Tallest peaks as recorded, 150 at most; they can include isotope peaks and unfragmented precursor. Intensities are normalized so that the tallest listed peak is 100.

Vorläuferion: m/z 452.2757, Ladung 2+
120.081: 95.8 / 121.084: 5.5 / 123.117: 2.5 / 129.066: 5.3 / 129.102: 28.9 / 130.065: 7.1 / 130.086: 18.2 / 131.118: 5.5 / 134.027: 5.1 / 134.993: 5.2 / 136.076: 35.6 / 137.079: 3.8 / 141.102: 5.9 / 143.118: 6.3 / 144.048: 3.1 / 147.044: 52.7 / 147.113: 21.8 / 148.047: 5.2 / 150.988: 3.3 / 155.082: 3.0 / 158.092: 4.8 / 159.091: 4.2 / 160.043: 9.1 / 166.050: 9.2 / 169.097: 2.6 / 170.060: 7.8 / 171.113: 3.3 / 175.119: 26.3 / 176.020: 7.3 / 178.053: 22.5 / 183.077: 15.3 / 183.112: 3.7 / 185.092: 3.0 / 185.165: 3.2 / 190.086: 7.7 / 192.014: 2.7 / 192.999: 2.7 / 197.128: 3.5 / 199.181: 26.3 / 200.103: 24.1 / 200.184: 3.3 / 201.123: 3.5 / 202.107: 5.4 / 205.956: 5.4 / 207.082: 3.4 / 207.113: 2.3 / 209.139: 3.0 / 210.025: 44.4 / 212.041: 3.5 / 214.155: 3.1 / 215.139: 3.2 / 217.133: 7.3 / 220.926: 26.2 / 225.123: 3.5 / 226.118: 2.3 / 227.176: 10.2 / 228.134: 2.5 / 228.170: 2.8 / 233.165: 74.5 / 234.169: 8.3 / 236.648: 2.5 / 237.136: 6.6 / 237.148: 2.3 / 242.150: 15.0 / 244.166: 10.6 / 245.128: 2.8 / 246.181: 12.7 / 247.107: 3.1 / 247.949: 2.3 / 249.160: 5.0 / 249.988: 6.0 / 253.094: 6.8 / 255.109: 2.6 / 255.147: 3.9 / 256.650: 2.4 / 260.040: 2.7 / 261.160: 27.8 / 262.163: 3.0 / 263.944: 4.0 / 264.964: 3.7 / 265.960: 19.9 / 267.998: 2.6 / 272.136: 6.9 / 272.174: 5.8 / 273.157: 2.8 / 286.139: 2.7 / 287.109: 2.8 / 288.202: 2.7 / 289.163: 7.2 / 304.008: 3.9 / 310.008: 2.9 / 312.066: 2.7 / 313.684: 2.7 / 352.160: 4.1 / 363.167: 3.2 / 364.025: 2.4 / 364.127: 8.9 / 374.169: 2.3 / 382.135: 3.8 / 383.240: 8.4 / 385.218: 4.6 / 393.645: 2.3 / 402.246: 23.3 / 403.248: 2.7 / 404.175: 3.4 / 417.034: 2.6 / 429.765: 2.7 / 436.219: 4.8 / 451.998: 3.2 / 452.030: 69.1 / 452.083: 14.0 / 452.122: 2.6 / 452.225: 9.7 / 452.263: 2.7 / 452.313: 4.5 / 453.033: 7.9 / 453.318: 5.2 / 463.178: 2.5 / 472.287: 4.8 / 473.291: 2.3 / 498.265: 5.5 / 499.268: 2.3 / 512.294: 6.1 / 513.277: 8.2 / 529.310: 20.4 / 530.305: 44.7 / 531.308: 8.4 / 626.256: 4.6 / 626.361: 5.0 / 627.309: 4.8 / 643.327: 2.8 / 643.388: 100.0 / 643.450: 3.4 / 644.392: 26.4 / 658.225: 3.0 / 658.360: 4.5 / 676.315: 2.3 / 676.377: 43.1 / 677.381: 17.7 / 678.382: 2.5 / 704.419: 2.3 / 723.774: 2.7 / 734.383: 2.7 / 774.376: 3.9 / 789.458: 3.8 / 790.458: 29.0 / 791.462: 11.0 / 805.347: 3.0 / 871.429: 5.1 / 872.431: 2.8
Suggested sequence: LFLQINR (very strong, 99%)
Elemental formula: C42H70N12O10; Monoisotopic mass: 902.5338 Da; Explained intensity: 35%; Cleavages seen: 6 of 6; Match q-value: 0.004
What each peak is: Imm-F (120.081), Imm-F isotope (121.084), y_1-NH3 (158.092), y_1 (175.119), a_2 (233.165), a_2 isotope (234.169), b_2 (261.160), b_2 isotope (262.163), y_2-NH3 (272.136), y_2 (289.163), y_5-NH3^2 (313.684), y_3-NH3 (385.218), y_3 (402.246), y_3 isotope (403.248), y_4-H2O (512.294), y_4-NH3 (513.277), y_4 (530.305), y_4 isotope (531.308), y_5-NH3 (626.361), y_5 (643.388), y_5 isotope (644.392), y_6 (790.458), y_6 isotope (791.462)

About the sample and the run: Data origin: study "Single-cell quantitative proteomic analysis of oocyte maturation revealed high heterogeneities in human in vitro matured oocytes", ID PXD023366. Species sampled: Homo sapiens. Conditions of this sample: material: oocyte (single cell); time: germinal vesicle stage; treatment: none (immature). Proteins were subjected to digestion with trypsin. Acquisition details: instrument Q Exactive HF, fragmentation HCD.